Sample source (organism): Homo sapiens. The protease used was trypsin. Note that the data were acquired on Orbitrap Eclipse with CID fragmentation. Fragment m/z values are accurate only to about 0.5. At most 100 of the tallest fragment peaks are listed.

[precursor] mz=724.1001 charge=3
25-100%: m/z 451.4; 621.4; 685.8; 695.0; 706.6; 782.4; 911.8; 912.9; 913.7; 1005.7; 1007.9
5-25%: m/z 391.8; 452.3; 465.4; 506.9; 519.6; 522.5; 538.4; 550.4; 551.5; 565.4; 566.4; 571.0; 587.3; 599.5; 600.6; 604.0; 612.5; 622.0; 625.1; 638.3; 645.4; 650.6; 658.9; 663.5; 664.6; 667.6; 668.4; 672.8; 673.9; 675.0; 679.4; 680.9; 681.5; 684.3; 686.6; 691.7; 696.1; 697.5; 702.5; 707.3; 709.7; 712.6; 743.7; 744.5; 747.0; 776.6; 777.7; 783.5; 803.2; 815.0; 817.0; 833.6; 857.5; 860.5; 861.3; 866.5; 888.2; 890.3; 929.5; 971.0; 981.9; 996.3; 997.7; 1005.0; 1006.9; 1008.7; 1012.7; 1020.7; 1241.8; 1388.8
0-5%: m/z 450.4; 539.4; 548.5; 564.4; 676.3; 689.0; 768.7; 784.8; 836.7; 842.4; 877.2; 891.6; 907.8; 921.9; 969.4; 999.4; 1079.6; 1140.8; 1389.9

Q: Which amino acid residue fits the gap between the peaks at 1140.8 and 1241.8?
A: Gap 101.0: threonine (T), residue mass 101.0.

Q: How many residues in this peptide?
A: 13 residues long.

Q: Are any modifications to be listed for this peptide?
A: Yes, report a TMTpro tag on the N-terminus and a TMTpro tag on K13.

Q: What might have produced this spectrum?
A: [TMTpro]-IRPVIEQTFPFSK[TMTpro] (confidence 99%)

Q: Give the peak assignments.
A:
782.4: y4
695.0: b9^2+
621.4: b8^2+
451.4: y1
538.4: y2
612.5: b8-18^2+
1388.8: b9
783.5: y4 iso1
391.8: y4^2+
506.9: b6^2+ or y6-18^2+
571.0: b7^2+ or y7-18^2+
817.0: b11^2+
743.7: b10^2+
860.5: b12^2+
1241.8: b8
452.3: y1 iso1
929.5: y5
1012.7: b6
539.4: y2 iso1
1140.8: b7
1389.9: b9 iso1

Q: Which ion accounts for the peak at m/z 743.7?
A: m/z: 743.7 | Ion: b10^2+ | Description: the first 10 residues (IRPVIEQTFP), charge 2+

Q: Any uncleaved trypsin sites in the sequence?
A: Zero missed sites.

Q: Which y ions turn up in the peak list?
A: y1, y2, y4 and y5.